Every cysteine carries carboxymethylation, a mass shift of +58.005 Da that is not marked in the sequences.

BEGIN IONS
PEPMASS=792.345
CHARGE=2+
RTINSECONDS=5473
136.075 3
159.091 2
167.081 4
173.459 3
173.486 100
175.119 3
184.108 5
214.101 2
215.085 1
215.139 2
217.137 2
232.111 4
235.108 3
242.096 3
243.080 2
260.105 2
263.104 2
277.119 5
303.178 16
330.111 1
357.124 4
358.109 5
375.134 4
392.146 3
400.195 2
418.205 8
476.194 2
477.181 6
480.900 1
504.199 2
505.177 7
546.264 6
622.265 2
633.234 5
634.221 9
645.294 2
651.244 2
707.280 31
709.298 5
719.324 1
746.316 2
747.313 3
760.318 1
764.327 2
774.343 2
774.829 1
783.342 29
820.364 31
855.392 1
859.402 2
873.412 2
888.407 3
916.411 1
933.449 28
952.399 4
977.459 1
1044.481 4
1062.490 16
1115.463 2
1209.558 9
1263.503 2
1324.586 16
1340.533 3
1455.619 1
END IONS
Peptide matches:
1. QMDFELLCQN[Deamidated]GAR | 0.99
PTMs: deamidation on N10
Formula: C65H102N18O24S2
Calculated mass: 1582.6756 Da
Bond coverage: 11 of 12
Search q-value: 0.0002
Order taken from the database: G11-A12
Fragment annotation: 820.364 = y7 | 707.280 = y6 | 783.342 = precursor-H2O++ | 933.449 = y8 | 1324.586 = y11 | 303.178 = y3 | 1062.490 = y9 | 1209.558 = y10 | 634.221 = b5-NH3 | 418.205 = y4 | 505.177 = b4-NH3 | 546.264 = y5 | 358.109 = b3-NH3 | 277.119 = FE internal | 633.234 = b5-H2O | 357.124 = b3-H2O | 232.111 = a2 | 375.134 = b3 | 1044.481 = y9-H2O | 392.146 = DFE internal | 175.119 = y1 | 242.096 = b2-H2O | 235.108 = DF-CO internal | 260.105 = b2 | 1263.503 = b10-H2O | 243.080 = b2-NH3 | 746.316 = b6-H2O | 651.244 = b5 | 859.402 = b7-H2O | 764.327 = b6 | 400.195 = y4-H2O | 263.104 = DF internal | 1455.619 = y12 | 916.411 = y8-NH3

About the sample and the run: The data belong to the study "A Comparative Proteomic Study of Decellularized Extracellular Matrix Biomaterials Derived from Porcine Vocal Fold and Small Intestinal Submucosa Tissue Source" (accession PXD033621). The sample comes from Sus scrofa. The digesting enzyme was trypsin. Recorded on Orbitrap Fusion.